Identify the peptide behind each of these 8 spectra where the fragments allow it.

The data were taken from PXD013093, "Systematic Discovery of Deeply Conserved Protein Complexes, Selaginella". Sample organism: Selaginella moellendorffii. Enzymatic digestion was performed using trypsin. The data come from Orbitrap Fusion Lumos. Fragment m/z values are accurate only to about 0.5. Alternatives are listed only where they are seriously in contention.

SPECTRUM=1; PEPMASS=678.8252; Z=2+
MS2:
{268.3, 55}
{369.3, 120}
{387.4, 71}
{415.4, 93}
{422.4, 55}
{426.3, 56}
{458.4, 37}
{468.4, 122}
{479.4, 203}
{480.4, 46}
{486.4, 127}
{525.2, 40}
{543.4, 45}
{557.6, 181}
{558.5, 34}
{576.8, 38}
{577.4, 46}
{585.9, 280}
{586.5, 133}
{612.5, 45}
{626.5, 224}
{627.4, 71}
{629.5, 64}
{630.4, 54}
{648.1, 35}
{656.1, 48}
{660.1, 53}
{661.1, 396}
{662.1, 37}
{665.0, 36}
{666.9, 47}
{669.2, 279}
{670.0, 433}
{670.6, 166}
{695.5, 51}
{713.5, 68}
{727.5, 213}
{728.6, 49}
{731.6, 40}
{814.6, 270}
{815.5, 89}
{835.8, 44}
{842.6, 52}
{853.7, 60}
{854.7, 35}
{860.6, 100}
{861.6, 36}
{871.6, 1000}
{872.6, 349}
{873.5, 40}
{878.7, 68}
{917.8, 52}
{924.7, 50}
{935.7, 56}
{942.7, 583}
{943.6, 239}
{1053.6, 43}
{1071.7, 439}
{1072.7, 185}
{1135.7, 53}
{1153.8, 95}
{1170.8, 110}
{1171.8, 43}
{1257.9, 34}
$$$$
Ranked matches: {"VSVEAGSTFGW[+31.9898]GK": 0.90}
Molecular formula: C60H89N15O21 | Bond coverage: 11 of 12
What each peak is: {"268.3": "b3-H2O", "387.4": "a4", "415.4": "b4", "422.4": "y3", "458.4": "a5", "468.4": "b5-H2O", "479.4": "y4", "480.4": "y4 isotope", "486.4": "b5", "543.4": "b6", "585.9": "y11++", "612.5": "b7-H2O", "626.5": "y5", "627.4": "y5 isotope", "629.5": "y12++", "670.0": "prec-H2O++", "713.5": "b8-H2O", "727.5": "y6", "728.6": "y6 isotope", "731.6": "b8", "814.6": "y7", "815.5": "y7 isotope", "860.6": "b9-H2O", "861.6": "b9-H2O isotope", "871.6": "y8", "872.6": "y8 isotope", "878.7": "b9", "935.7": "b10", "942.7": "y9", "943.6": "y9 isotope", "1053.6": "y10-H2O", "1071.7": "y10", "1072.7": "y10 isotope", "1135.7": "b11-H2O", "1153.8": "b11", "1170.8": "y11", "1171.8": "y11 isotope", "1257.9": "y12"}

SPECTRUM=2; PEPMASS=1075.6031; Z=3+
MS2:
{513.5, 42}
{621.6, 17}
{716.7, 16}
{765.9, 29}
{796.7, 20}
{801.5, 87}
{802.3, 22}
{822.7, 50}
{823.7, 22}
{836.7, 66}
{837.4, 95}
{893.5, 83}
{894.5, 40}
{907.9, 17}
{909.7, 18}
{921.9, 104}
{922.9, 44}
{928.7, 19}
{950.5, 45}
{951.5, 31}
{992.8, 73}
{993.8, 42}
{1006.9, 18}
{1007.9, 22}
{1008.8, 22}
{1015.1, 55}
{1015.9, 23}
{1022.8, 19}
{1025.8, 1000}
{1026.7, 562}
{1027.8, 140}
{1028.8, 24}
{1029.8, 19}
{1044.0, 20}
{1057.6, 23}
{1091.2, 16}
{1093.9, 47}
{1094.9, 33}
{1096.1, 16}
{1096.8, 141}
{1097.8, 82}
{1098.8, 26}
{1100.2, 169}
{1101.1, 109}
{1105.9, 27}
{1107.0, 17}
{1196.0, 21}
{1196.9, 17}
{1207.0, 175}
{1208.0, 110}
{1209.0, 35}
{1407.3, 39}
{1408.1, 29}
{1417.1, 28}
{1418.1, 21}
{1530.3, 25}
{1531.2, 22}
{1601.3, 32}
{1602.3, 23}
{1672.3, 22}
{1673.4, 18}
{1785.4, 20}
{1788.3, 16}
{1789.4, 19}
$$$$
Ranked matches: {"ILALPISAQ[+0.9840]DALPILAALGGEVAPPDWQGGLR at M+1": 0.80, "ILALPISAQDALPILAALGGEVAPPDWQGGLR at M+2": 0.10}
Either deamidation, or the instrument picked a heavier isotope.
What each peak is for the first candidate: {"621.6": "b6", "801.5": "b16++", "837.4": "b17++", "893.5": "b18++", "921.9": "b19++", "1007.9": "y9-H2O", "1025.8": "y9", "1026.7": "y9 isotope", "1096.8": "y10", "1097.8": "y10 isotope", "1100.2": "b23++", "1196.0": "y11", "1196.9": "y11 isotope", "1407.3": "y28++"}

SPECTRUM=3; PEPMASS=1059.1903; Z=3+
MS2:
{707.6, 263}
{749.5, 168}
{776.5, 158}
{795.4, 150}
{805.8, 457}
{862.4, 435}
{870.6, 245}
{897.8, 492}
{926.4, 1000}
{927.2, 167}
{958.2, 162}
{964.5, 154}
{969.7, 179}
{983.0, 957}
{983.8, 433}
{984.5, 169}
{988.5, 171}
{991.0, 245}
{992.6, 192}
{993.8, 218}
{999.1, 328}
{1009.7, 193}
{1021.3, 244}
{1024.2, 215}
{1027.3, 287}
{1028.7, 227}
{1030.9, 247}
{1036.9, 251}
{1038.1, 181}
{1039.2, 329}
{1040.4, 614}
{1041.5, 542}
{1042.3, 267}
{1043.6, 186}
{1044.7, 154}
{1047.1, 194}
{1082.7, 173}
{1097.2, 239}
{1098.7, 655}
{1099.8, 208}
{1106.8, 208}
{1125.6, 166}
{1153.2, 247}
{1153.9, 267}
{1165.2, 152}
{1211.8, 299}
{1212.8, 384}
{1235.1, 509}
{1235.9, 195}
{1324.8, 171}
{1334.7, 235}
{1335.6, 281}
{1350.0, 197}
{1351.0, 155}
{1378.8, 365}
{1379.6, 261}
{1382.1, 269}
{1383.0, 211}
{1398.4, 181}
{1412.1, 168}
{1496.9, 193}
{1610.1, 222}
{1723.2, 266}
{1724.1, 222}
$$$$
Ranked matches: {"SPSQ[+0.9840]APGFLDDYAFLIAGLLDLYEASGDTK": 0.50, "SPSQAPGFLDDYAFLIAGLLDLYEASGDTK at M+1": 0.20}
Either deamidation, or the instrument picked a heavier isotope.
What each peak is for the first candidate: {"707.6": "y7", "862.4": "b16++", "870.6": "y8", "926.4": "b18++", "983.0": "b19++", "1030.9": "y19++ or b20-H2O++", "1097.2": "b21++", "1098.7": "y10", "1099.8": "y10 isotope", "1153.9": "b22++", "1211.8": "y11", "1235.1": "b23++", "1324.8": "y12", "1335.6": "b25++", "1378.8": "b26++", "1382.1": "y13", "1383.0": "y13 isotope", "1398.4": "b27-H2O++"}

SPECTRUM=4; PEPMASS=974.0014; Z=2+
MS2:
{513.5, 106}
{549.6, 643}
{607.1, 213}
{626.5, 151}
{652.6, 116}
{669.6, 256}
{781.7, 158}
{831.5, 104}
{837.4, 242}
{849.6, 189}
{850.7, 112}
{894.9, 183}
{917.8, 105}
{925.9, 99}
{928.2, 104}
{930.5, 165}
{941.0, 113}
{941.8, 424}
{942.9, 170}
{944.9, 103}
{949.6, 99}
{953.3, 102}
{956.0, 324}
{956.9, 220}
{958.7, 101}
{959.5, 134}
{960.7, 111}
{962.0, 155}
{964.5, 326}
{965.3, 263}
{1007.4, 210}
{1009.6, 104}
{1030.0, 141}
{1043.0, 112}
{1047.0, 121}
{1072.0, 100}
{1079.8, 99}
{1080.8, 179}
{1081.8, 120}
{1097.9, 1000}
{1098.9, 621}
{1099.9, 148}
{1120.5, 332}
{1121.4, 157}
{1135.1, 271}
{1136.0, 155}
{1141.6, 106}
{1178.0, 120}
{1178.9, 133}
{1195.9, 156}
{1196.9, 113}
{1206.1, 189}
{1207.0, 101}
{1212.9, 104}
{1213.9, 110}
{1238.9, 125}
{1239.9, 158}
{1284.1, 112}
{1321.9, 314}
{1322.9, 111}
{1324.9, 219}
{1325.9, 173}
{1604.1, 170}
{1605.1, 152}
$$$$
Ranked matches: {"WSAFIEDWIEIGRPAR at M+1": 0.70}
What each peak is: {"549.6": "y9++", "607.1": "y10++", "652.6": "y6-NH3", "669.6": "y6", "781.7": "y7-NH3", "831.5": "b7-H2O", "837.4": "y14++", "849.6": "b7", "850.7": "b7 isotope", "964.5": "prec-H2O++", "1079.8": "y9-H2O", "1080.8": "y9-NH3", "1081.8": "y9-NH3 isotope", "1097.9": "y9", "1098.9": "y9 isotope", "1212.9": "y10", "1604.1": "b13", "1605.1": "b13 isotope"}

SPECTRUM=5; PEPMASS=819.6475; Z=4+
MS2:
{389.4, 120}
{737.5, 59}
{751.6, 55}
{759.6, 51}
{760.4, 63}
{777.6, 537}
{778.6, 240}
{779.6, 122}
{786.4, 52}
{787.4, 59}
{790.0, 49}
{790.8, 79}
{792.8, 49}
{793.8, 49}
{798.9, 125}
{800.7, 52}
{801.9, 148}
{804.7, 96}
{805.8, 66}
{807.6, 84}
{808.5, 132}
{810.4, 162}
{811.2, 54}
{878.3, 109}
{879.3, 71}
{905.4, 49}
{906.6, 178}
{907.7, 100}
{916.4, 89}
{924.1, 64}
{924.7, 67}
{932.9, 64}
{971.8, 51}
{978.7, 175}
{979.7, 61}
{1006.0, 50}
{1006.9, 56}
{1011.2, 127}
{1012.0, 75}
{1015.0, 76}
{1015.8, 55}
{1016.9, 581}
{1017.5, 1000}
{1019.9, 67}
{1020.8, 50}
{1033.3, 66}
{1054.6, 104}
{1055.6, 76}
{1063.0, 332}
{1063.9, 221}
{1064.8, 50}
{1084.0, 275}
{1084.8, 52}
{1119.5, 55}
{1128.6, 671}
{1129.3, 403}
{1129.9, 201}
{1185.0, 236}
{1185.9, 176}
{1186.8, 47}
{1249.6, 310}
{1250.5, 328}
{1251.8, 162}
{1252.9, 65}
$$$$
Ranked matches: {"LIDYGFHAPTMSWPVHGTLMIEPTESESK at M+2": 0.85}
Molecular formula: C148H221N35O45S2 | Bond coverage: 6 of 28
What each peak is: {"389.4": "y7++", "777.6": "y7", "778.6": "y7 isotope", "810.4": "y22+++", "878.3": "y16++", "906.6": "y8", "907.7": "y8 isotope", "1016.9": "y27+++", "1054.6": "y28+++", "1185.0": "b21++", "1249.6": "b22++"}

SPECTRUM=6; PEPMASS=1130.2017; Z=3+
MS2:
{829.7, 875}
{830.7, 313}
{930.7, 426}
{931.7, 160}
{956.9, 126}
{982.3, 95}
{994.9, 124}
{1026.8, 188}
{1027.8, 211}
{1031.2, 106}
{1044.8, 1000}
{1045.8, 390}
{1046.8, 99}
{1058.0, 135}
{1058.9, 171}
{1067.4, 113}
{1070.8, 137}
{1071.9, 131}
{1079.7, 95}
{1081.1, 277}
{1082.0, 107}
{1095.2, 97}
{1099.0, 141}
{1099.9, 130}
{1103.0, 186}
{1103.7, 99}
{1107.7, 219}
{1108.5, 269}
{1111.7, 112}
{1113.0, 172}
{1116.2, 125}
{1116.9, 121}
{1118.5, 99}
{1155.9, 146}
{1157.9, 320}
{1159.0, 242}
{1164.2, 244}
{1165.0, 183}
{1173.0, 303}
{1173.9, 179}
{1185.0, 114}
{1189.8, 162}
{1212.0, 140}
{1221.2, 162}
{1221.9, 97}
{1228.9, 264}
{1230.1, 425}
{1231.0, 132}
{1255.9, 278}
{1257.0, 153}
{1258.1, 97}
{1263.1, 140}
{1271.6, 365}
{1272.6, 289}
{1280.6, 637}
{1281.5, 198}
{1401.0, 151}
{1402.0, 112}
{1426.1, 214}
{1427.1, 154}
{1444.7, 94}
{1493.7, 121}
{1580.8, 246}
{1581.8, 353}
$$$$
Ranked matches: {"AFGGLHILFNNAGIM[+15.9949]DAN[+0.9840]DGDAINTPDDVIDR": 0.70, "AFGGLHILFNN[+0.9840]AGIM[+15.9949]DANDGDAINTPDDVIDR": 0.05, "AFGGLHILFN[+0.9840]NAGIM[+15.9949]DANDGDAINTPDDVIDR": 0.05}
The peaks do not settle the modification site.
What each peak is for the first candidate: {"829.7": "y7", "830.7": "y7 isotope", "930.7": "y8", "931.7": "y8 isotope", "1044.8": "y9", "1045.8": "y9 isotope", "1070.8": "b10", "1157.9": "y10", "1159.0": "y10 isotope", "1173.0": "b23++", "1185.0": "b11", "1228.9": "y11", "1230.1": "b24++", "1255.9": "b12", "1257.0": "b12 isotope", "1280.6": "b25++", "1401.0": "y13", "1402.0": "y13 isotope", "1426.1": "b14", "1427.1": "b14 isotope"}

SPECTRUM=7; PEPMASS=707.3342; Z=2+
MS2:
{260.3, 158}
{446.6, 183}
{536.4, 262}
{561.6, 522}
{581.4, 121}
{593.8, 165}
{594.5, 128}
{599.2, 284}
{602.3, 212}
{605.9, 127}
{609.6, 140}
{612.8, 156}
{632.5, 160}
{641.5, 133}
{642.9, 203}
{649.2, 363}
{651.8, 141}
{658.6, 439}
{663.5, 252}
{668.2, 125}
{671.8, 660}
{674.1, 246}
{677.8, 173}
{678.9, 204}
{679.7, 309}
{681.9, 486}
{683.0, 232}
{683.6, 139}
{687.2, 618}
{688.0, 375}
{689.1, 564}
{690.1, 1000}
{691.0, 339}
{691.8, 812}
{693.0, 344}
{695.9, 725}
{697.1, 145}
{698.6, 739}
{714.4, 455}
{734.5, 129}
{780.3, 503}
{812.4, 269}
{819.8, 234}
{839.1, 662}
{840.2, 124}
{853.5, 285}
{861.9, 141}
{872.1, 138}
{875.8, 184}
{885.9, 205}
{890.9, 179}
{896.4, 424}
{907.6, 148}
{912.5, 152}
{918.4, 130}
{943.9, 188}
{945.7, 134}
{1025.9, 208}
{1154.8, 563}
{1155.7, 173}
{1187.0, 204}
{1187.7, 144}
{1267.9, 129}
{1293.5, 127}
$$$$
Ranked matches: {"VQDSSGHAAN[+0.9840]GELK": 0.80}
What each peak is: {"260.3": "y2", "446.6": "y4", "536.4": "y11++", "561.6": "y5", "632.5": "y6", "698.6": "prec-H2O++", "853.5": "b9", "1154.8": "b12", "1155.7": "b12 isotope", "1187.0": "y12", "1267.9": "b13"}

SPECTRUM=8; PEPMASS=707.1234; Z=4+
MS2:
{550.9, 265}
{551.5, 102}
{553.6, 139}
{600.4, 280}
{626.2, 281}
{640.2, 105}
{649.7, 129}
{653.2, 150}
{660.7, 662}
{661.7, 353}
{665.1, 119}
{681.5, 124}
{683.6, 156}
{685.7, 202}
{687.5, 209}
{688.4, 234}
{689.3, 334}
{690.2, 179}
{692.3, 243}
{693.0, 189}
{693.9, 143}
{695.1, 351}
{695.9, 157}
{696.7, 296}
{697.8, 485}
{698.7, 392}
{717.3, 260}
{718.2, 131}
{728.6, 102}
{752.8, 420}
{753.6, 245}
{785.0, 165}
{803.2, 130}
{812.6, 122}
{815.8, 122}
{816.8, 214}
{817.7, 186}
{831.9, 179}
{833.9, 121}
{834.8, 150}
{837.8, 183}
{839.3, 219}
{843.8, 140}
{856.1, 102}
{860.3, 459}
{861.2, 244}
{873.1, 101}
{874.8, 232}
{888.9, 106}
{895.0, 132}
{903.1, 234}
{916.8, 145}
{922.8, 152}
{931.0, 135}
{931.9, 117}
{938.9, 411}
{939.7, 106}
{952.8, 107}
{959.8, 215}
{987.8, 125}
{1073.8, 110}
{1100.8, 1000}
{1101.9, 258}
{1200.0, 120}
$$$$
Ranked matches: no reliable match